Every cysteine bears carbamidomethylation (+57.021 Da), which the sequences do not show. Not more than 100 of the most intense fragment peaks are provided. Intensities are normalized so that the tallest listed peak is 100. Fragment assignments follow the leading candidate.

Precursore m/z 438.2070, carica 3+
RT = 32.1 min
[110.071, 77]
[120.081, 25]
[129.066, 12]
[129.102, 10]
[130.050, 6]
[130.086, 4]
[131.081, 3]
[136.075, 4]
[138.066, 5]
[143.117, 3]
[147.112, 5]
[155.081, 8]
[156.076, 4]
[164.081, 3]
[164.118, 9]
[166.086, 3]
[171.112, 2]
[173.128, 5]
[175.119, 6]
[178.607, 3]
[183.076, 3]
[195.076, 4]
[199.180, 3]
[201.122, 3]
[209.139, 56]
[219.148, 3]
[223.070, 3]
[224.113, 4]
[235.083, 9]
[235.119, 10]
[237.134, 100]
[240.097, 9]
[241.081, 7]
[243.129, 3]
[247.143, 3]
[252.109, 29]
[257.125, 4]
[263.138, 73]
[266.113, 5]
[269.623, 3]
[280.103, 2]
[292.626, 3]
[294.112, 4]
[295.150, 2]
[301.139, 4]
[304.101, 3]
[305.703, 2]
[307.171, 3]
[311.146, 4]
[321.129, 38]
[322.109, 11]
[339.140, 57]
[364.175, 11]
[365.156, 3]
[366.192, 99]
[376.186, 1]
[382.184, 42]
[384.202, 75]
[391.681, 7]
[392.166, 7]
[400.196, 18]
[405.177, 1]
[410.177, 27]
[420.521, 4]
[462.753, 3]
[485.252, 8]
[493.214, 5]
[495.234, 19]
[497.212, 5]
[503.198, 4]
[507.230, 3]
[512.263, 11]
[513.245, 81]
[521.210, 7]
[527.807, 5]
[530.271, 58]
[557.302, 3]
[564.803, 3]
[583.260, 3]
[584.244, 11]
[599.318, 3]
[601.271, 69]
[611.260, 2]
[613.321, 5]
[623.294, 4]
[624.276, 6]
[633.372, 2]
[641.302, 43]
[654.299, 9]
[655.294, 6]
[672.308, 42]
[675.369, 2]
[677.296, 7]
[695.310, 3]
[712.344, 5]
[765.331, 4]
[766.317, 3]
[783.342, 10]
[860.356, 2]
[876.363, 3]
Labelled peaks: b2 = 237.13, b3-H2O = 366.19, b4 = 513.25, H immonium = 110.07, b3 = 384.20, y2 = 263.14, y5 = 601.27, SNH internal = 339.14, a2 = 209.14, b5 = 641.30, y6 = 672.31, y3-H2O = 382.18, SNH-H2O internal = 321.13, NH internal = 252.11, ASNH internal = 410.18, F immonium = 120.08, b4-H2O = 495.23, y3 = 400.20, y5-NH3 = 584.24, y7-NH3 = 783.34, HP internal = 235.12, y6-H2O = 654.30, a4 = 485.25, b5-NH3 = 624.28, y4-NH3 = 497.21, b6 = 712.34, y5^2 = 301.14, NH-CO internal = 224.11, b5-H2O = 623.29, b4^2 = 257.13, y5-H2O = 583.26, y5-NH3^2 = 292.63, VF internal = 247.14, VF-CO internal = 219.15, y1 = 166.09, b6-NH3 = 695.31, VFE internal = 376.19, FEQ internal = 405.18
Likeliest peptide: HVFEQASNHPF (secure)
Chemical formula: C60H81N17O17; Calculated mass: 1311.5996 Da; Precursor error: -0.4 ppm; Bonds covered: 8 of 10; Species: Homo sapiens; Precursor neutral mass: 1311.599 Da; Stretches of unproven order: H1-V2, S7-N8

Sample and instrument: Organism of origin: Homo sapiens. Peptide fragmentation: HCD.